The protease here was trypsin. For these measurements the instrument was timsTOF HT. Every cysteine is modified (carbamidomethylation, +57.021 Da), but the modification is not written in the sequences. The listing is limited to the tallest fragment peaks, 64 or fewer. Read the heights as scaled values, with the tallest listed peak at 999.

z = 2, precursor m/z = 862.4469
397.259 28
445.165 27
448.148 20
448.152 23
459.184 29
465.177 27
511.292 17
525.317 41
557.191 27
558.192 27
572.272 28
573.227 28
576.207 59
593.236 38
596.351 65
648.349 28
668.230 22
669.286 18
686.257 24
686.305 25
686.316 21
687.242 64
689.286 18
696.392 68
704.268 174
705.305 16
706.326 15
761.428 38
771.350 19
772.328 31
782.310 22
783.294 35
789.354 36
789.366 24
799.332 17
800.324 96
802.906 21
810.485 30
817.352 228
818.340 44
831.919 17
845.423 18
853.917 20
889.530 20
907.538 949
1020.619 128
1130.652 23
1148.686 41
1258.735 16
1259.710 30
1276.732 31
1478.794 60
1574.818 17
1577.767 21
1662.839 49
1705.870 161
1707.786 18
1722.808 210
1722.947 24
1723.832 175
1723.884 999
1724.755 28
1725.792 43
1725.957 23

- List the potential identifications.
  MNSDQQIPLTAQHLK
Estimated probability: 99%

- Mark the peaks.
  397.259 y(3) +HLK, 525.317 y(4) +Q, 596.351 y(5) +A, 810.485 y(7) +LT, 907.538 y(8) +P, 1020.619 y(9) +I, 1148.686 y(10) +Q, 1276.732 y(11) +Q, 696.392 y(12)(2+) +D, 1478.794 y(13) +S, 448.148 b(4), 576.207 b(5) +Q, 704.268 b(6) +Q, 817.352 b(7) +I, 1577.767 b(14), 889.530 y(8)-H2O, 1130.652 y(10)-H2O, 1258.735 y(11)-H2O, 1259.710 y(11)-NH3, 1574.818 y(14)-H2O, 558.192 b(5)-H2O, 686.257 b(6)-H2O, 687.242 b(6)-NH3, 799.332 b(7)-H2O, 800.324 b(7)-NH3, 789.354 a(7), 853.917 parent-NH3(2+), 1723.884 parent, 445.165 NSDQ internal, 459.184 SDQQ internal, 648.349 PLTAQH internal